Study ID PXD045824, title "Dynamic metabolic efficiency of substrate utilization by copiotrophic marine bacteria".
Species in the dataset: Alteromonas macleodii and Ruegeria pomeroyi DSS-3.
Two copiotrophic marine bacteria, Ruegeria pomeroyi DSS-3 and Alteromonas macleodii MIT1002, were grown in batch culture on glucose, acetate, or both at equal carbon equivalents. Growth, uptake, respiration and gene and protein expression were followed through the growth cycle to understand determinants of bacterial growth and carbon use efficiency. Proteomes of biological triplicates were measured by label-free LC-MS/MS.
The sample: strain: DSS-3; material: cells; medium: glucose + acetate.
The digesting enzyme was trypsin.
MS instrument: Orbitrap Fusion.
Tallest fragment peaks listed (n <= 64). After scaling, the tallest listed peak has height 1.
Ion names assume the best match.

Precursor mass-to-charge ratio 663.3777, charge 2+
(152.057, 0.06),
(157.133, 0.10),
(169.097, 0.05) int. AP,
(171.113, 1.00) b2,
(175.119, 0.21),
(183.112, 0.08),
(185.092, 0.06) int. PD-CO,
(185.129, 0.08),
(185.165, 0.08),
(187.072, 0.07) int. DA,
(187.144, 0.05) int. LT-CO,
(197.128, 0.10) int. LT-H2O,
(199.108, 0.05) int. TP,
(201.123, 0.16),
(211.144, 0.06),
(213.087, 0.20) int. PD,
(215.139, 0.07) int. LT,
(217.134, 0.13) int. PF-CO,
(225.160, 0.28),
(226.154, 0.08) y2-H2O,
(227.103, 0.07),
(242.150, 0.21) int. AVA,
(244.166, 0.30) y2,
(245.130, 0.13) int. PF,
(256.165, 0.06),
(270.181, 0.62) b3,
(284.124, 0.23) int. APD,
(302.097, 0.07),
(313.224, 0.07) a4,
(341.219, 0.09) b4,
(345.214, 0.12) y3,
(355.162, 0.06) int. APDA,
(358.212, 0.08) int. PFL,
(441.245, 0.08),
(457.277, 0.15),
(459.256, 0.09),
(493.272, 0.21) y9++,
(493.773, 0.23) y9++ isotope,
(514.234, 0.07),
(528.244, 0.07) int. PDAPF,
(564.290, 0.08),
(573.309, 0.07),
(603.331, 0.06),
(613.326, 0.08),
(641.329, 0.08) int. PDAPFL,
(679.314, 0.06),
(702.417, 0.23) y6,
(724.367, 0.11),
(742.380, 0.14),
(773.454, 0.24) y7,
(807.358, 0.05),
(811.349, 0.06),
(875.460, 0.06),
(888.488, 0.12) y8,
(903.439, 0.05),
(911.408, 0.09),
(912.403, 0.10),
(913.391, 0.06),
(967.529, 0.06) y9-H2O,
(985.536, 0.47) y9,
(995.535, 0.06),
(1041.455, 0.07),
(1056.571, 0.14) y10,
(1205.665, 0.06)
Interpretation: VAVAPDAPFLTPK
Confidence in the match: 0.99
Runners-up: none
Elemental formula: C63H100N14O17; Monoisotopic mass: 1324.7391 Da; Error: +1.3 ppm; Matched intensity: 66%; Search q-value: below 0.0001; Precursor neutral mass: 1324.741 Da